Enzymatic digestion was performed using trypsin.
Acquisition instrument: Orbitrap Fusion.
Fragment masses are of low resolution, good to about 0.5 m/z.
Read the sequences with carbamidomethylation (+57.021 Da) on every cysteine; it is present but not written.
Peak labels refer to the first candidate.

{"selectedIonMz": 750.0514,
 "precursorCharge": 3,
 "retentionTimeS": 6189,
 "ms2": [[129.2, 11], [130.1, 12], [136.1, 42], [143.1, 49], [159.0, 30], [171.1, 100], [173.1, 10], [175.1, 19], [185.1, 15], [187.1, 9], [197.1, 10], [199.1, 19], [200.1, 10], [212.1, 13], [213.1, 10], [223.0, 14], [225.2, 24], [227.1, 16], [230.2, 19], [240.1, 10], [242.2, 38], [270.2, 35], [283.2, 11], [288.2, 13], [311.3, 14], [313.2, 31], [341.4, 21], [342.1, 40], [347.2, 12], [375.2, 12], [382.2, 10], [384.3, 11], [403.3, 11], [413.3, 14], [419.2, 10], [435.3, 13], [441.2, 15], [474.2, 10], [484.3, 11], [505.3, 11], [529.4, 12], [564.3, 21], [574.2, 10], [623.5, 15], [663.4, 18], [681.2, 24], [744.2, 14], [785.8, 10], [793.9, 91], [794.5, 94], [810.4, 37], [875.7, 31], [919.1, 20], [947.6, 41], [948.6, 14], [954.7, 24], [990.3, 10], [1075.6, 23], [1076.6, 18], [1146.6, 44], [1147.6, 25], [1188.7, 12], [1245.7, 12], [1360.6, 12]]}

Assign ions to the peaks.
175.1 y1, 288.2 y2, 435.3 y3, 564.3 y4, 663.4 y5, 810.4 y6, 947.6 y7, 474.2 y7 2+, 1075.6 y8, 1146.6 y9, 1245.7 y10, 623.5 y10 2+, 1360.6 y11, 681.2 y11 2+, 875.7 y14 2+, 919.1 y15 2+, 954.7 y16 2+, 990.3 y17 2+, 171.1 b2, 270.2 b3, 143.1 a2, 242.2 a3, 313.2 a4, 384.3 a5, 744.2 precursor-H2O 3+, 136.1 imm Y, 948.6 y7 iso1, 1076.6 y8 iso1, 1147.6 y9 iso1

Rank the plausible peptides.
VAVAASYPEDVAQHFVEFLR
Probability: 99%
Lower-ranked matches: nothing close

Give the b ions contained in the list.
b2 and b3.

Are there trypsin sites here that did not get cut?
Zero.

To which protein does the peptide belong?
Decarboxylase (MSMEI_2430, I7FJI8), residues 121 to 140 (other genes whose proteins hold it: 1).

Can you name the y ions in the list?
y1, y2, y3, y4, y5, y6, y7, y8, y9, y10, y11, y14, y15, y16 and y17.